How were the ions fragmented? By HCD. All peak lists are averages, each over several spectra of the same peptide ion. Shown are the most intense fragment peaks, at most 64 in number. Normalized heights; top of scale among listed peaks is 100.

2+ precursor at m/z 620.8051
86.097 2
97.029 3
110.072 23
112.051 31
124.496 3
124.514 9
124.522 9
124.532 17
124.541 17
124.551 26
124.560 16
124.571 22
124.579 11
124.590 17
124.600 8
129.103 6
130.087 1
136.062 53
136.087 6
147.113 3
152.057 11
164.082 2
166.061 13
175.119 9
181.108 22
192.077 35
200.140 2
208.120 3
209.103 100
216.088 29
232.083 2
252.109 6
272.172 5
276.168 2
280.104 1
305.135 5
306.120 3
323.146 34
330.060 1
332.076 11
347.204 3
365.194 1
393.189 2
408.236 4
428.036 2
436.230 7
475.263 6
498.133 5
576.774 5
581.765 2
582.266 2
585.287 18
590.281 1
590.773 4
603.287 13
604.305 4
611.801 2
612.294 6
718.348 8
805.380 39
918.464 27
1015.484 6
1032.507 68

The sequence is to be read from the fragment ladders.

With a charge of 2+, the precursor at m/z 620.8051 amounts to 1239.596 Da as a neutral molecule.

y series, reading in from the C-terminus, initial value water plus a proton (19.018):
y1 175.119: +156.101 = R
y2 276.168: +101.049 = T
y3 347.204: +71.036 = A
y4 475.263: +128.059 = Q
y5 604.305: +129.042 = E
y6 718.348: +114.043 = N
y7 805.380: +87.032 = S
y8 918.464: +113.084 = L/I
y9 1032.507: +114.043 = N
Final y -> MH+: 208.10 = a gap (could be A + H, in either order)

b series, reading in from the N-terminus, initial value a proton (1.007):
b2 209.103: +208.096 = a gap (could be A + H, in either order)
b3 323.146: +114.043 = N
b4 436.230: +113.084 = L/I

Result: <gap 208.096>NLSNEQATR, incomplete where a mass is shown. I and L are not distinguished.

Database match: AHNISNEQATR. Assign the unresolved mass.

208.096 = AH (calculated 208.096)
Peptide mass: 1239.596 Da (calculated).

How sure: high, 99%
Assigned peaks:
b2 209.103
y9 1032.507
y7 805.380
b3 323.146
y8 918.464
Imm-H 110.072
a2 181.108
y10^2+ 585.287
y1 175.119
y6 718.348
b4 436.230
p-NH3^2+ 612.294
int(HN) 252.109
y4 475.263
y9-NH3 1015.484
b3-H2O 305.135
y10-NH3^2+ 576.774
a4 408.236
y5 604.305
b3-NH3 306.120
y3 347.204
y2 276.168
p-H2O^2+ 611.801
Imm-L/I 86.097
int(HNI) 365.194